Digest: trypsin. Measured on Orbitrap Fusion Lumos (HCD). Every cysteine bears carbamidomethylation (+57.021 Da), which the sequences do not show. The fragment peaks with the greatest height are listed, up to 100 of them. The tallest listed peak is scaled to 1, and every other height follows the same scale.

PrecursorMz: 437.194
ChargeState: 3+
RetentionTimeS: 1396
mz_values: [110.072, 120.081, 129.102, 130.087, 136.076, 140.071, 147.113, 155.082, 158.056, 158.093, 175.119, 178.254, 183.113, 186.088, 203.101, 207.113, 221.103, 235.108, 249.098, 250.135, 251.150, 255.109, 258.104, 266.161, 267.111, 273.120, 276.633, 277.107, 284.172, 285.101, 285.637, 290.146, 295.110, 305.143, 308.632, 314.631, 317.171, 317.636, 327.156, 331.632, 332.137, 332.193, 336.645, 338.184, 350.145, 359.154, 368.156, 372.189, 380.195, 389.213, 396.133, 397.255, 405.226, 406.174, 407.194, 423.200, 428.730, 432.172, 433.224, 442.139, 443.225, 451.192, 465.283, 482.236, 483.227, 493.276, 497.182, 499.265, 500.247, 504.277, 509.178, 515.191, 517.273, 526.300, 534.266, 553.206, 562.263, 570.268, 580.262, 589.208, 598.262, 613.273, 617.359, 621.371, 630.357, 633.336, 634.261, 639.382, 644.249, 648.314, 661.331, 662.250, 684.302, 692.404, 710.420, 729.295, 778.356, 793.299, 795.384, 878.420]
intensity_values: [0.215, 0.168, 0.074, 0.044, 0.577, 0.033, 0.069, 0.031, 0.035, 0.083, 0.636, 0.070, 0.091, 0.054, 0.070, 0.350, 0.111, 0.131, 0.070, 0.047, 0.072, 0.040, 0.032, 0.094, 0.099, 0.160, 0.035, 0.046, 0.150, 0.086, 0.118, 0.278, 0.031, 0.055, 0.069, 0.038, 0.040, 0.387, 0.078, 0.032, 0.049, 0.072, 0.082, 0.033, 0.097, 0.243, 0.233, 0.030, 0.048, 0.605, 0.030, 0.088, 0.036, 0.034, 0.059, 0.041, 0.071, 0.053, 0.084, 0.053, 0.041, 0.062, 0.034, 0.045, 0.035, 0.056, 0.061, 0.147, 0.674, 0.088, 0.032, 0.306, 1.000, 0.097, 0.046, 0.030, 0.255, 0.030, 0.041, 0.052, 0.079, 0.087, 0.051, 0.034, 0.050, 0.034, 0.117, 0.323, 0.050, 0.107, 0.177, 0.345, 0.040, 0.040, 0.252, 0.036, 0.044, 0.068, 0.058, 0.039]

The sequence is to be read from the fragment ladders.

Precursor neutral mass is 1308.560 Da (m/z 437.194, charge state 3+).

Beginning at water plus a proton (19.018), read the y ions from the C-terminus:
y1 175.119: +156.101 = R
y2 290.146: +115.027 = D
y3 389.213: +99.067 = V
y4 517.273: +128.060 = Q
y5 648.314: +131.041 = M
y6 795.384: +147.070 = F
Remaining mass between the last y ion and MH+: 514.18 = a gap (residues unknown)

Here is the b series, read from the N-terminus and starting from a proton (1.007):
b ion 368.156: +367.149 = a gap (residues unknown)
b ion 515.191: +147.035 = M(+15.99)
b ion 793.299: +278.108 = a gap (could be D + Y, or F + M, in either order)

Reading, N- to C-terminus: {367.149}M[Oxidation]FMQVDR (unresolved stretches are given as masses).

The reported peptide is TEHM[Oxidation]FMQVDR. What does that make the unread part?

367.149 Da is TEH, whose residues add up to 367.149.
Peptide mass: 1308.559 Da (calculated).

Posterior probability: 0.99
Explained peaks:
* 110.07 = H immonium
* 120.08 = F immonium
* 158.09 = y1-NH3
* 175.12 = y1
* 203.10 = a2
* 249.10 = internal EH-H2O
* 250.14 = y4-H2O++
* 267.11 = internal EH
* 273.12 = y2-NH3
* 285.10 = internal HM[Oxidation]
* 290.15 = y2
* 295.11 = internal M[Oxidation]F
* 331.63 = b5++
* 350.15 = b3-H2O
* 368.16 = b3
* 372.19 = y3-NH3
* 389.21 = y3
* 432.17 = internal HM[Oxidation]F
* 451.19 = b4-CH4SO
* 497.18 = b4-H2O
* 499.27 = y4-H2O
* 500.25 = y4-NH3
* 515.19 = b4
* 517.27 = y4
* 598.26 = b5-CH4SO
* 644.25 = b5-H2O
* 648.31 = y5
* 778.36 = y6-NH3
* 793.30 = b6
* 795.38 = y6
* 878.42 = y7-CH4SO
Probable second peptide in the scan: YALEIHK (2+), giving y1 147.11, b2 235.11, y2 284.17, y3 397.26, y4 526.30, y5 639.38, y6 710.42